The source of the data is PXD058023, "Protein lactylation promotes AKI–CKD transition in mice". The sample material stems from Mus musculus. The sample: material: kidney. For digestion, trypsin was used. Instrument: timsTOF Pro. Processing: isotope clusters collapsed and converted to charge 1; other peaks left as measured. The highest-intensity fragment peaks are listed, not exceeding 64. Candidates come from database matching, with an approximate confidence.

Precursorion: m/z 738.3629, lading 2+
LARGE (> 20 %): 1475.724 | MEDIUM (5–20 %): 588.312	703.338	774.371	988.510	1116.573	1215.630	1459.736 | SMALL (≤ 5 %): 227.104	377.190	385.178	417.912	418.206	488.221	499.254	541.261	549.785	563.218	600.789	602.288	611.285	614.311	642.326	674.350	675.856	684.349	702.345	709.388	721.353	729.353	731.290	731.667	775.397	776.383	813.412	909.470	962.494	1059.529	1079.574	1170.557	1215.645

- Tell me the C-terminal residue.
  It is arginine (R).

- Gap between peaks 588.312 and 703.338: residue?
  The spacing of 115.026 matches aspartate (D), whose residue mass is 115.027.

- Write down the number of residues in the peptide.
  A total of 12 residues.

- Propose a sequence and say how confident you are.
  MEVQK[+86.0368]ADGIQDR
Conf.: highly likely

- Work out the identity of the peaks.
  418.206 -> y3; 488.221 -> b4; 549.785 -> y9-H2O^2; 588.312 -> y5; 684.349 -> b5-H2O; 702.345 -> b5; 703.338 -> y6; 729.353 -> p-H2O^2; 774.371 -> y7; 988.510 -> y8; 1116.573 -> y9; 1215.630 -> y10; 1475.724 -> p

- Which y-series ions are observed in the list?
  y3, y5, y6, y7, y8, y9 and y10.

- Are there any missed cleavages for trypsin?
  There are none.

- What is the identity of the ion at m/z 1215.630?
  The peak at m/z 1215.630 is the ion y10, which here means the last 10 residues (VQKADGIQDR), charge 1+.